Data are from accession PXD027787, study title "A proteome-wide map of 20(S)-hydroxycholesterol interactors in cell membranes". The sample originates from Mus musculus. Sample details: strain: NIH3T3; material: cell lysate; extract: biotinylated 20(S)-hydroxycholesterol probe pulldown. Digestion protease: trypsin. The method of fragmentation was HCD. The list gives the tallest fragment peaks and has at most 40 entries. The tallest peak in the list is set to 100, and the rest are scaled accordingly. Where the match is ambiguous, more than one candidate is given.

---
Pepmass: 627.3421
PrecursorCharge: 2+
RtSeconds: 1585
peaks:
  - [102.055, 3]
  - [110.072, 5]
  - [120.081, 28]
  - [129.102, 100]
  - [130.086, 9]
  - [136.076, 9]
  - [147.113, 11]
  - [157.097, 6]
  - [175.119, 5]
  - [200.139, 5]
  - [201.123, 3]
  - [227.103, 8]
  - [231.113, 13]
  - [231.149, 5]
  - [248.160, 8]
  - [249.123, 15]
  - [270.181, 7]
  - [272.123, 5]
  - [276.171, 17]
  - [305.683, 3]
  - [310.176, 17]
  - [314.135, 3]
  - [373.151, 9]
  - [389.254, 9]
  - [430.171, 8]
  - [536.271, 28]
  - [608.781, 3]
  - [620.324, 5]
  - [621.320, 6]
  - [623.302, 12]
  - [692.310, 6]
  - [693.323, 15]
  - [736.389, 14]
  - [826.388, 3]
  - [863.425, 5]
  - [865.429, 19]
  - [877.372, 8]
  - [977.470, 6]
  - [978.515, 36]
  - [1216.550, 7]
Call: FKIEISPEYK
Est. probability: 99%
Other possibilities: n/a
Formula: C60H92N12O17
Calculated monoisotopic mass: 1252.6703 Da
Share of listed intensity explained: 67%
Observed mass: 1252.670 Da
Peptide ends: one end was not made by the enzyme
Explained peaks: 102.055: imm. E; 120.081: imm. F; 129.102: y1-H2O; 130.086: y1-NH3; 136.076: imm. Y; 147.113: y1; 201.123: internal-IS; 227.103: internal-PE; 276.171: b2; 310.176: y2; 314.135: internal-SPE; 389.254: b3; 536.271: y4; 623.302: y5; 736.389: y6; 865.429: y7; 978.515: y8